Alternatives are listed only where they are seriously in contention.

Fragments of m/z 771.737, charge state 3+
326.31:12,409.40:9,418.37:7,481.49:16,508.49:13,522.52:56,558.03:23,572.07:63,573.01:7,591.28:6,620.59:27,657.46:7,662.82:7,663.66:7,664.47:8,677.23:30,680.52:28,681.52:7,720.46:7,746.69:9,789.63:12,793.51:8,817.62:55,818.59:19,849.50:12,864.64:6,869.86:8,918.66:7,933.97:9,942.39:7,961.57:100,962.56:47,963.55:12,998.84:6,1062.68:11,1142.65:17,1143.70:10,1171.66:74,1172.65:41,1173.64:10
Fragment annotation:
| m/z | ion |
|---|---|
| 664.47 | y6 |
| 793.51 | y7 |
| 864.64 | y8 |
| 961.57 | y9 |
| 481.49 | y9^2+ |
| 1171.66 | y11 |
| 418.37 | b1 |
| 680.52 | b3 |
| 409.40 | b4^2+ |
| 522.52 | b6^2+ |
| 1142.65 | b7 |
| 572.07 | b7^2+ |
| 620.59 | b8^2+ |
| 677.23 | b9^2+ |
| 933.97 | b14^2+ |
| 789.63 | a4 |
| 817.62 | y15^2+ or b4 |
| 681.52 | b3 isotope |
| 962.56 | y9 isotope |
| 1143.70 | b7 isotope |
| 1172.65 | y11 isotope |
Likeliest peptide: [+304.2054]-LFDHPEVPIPAESESVSR
Est. probability: 0.99
Molecular formula: C96[13C]7H161N26[15N]O33
Monoisotopic mass: 2312.1955 Da
Share of listed intensity explained: 77%
Bond coverage: 11 of 17
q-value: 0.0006
Protein: Fatty acid synthase (Fasn, P12785)
Residues: 968-985
Order not fixed by the main ion series: F2-D3, P5-E6, S13-E14, S15-R18

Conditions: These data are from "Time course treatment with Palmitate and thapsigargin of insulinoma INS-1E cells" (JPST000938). Material from Rattus rattus was analysed. Recorded for this sample: material: INS-1E insulinoma cells; strain: INS-1E. Enzyme used for proteolysis: trypsin. Mass spectrometer: LTQ Orbitrap Velos. Fragmentation method: CID. Expect fragment mass errors of up to 0.5 m/z.